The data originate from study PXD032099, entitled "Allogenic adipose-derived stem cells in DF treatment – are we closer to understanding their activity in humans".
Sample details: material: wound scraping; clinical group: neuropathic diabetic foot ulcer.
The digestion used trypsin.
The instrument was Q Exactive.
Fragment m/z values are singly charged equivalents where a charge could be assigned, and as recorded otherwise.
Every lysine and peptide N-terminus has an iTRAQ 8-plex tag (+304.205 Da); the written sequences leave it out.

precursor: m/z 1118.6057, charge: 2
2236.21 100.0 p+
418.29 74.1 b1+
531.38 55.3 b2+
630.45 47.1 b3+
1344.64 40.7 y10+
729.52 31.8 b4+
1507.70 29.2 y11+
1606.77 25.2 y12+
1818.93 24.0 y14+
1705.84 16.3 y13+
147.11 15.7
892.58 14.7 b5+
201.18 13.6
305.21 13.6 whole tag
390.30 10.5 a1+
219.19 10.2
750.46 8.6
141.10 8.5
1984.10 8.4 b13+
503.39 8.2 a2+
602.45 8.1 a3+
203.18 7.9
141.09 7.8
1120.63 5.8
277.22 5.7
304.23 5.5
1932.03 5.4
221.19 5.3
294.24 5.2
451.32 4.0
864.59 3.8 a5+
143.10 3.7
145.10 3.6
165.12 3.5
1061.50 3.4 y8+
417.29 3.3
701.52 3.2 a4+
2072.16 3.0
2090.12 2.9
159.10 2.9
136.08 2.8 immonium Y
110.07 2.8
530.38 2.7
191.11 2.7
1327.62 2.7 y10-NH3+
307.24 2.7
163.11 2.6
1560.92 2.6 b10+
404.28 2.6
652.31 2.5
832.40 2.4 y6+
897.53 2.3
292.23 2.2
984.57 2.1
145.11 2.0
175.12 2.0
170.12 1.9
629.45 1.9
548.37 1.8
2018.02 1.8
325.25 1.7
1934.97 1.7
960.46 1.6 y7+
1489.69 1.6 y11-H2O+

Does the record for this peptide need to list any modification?
Modifications to report: none.

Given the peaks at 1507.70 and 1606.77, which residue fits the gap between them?
Observed 99.07, residue mass 99.07, matched to valine (V).

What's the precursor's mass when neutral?
Take the m/z, subtract 1.00728, multiply what remains by 2, and you get 2235.197 Da.

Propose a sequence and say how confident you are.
{"LLVVYPWTQRFFESF": "99%"}